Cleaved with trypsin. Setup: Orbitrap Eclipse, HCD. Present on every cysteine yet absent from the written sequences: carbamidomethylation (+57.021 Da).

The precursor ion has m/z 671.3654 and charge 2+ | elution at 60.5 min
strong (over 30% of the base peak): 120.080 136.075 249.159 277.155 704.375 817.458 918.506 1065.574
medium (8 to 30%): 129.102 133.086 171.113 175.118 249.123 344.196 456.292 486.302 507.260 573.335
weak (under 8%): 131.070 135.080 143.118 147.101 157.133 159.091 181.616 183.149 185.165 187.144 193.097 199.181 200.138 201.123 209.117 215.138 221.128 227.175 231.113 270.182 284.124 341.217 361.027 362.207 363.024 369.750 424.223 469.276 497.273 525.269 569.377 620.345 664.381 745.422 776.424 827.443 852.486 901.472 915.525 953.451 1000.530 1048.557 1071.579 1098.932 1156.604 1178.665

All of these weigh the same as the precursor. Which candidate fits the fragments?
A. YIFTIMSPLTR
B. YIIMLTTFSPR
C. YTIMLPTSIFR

A
Ion types: b and y; matched: 11 for A, 4 for B and 2 for C.

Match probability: 0.99
Matched peaks: y1 175.118, y4 486.302, y5 573.335, y6 704.375, y7 817.458, y8 918.506, y9 1065.574, y10 1178.665, b2 277.155, b3 424.223, b4 525.269, y4-NH3 469.276, y8-NH3 901.472, b4-H2O 507.260, b5-H2O 620.345, b9-H2O 1048.557, a2 249.159, a4 497.273, int. TI-CO 187.144, int. TI 215.138, int. FT-CO 221.128, int. FT-H2O 231.113, int. FT 249.123, int. IFT-H2O 344.196, int. IFT 362.207, immonium F 120.080, immonium Y 136.075